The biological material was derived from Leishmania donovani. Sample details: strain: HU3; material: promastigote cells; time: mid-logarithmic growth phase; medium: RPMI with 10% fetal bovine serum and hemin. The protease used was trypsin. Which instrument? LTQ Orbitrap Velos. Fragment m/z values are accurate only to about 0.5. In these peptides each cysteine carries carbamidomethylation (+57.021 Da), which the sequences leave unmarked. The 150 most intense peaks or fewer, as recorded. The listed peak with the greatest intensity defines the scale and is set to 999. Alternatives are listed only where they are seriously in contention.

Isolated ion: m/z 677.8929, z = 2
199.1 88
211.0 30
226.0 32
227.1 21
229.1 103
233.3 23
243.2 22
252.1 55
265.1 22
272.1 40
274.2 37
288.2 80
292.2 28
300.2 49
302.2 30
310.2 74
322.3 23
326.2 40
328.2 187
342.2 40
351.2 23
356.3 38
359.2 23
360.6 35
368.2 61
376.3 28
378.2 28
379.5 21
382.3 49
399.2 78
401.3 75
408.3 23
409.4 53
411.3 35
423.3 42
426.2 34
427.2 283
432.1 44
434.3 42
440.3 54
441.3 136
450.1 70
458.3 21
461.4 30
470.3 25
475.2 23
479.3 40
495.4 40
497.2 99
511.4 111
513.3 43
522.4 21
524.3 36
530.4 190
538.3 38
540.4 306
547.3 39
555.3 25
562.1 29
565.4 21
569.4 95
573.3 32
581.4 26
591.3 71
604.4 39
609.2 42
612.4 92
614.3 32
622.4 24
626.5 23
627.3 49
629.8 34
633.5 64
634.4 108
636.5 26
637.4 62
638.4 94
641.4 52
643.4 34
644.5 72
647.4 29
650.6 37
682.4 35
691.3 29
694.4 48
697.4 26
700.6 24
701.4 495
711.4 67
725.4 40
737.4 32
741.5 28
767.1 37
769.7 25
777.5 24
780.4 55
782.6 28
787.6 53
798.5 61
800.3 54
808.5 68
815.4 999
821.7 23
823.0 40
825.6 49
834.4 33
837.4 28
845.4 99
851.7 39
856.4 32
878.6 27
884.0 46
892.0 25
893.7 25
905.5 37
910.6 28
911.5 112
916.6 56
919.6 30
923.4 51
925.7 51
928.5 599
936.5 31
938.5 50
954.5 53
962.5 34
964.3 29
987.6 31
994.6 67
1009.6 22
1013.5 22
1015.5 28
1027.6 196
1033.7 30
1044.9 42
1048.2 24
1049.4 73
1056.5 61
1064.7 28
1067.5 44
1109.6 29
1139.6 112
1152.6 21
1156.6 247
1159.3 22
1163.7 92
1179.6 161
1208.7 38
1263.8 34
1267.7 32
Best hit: VVEVINGNELLR
Probability correct: 0.99
PTMs: none | Elemental formula: C59H103N17O19 | Calculated mass: 1353.7616 Da | Matched intensity: 48% | Cleavages seen: 9 of 11 | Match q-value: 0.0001
Fragment assignments:
288.2: y_2 +LR
401.3: y_3 +L
530.4: y_4 +E
701.4: y_6 +GN
815.4: y_7 +N
928.5: y_8 +I
1027.6: y_9 +V
1156.6: y_10 +E
199.1: b_2 +VV
328.2: b_3 +E
427.2: b_4 +V
540.4: b_5 +I
711.4: b_7 +NG
954.5: b_9 +NE
1067.5: b_10 +L
513.3: y_4-NH3
627.3: y_5-NH3
798.5: y_7-NH3
910.6: y_8-H2O
911.5: y_8-NH3
1009.6: y_9-H2O
1139.6: y_10-NH3
310.2: b_3-H2O
409.4: b_4-H2O
522.4: b_5-H2O
637.4: b_6-NH3
694.4: b_7-NH3
936.5: b_9-H2O
1163.7: b_11-NH3
300.2: a_3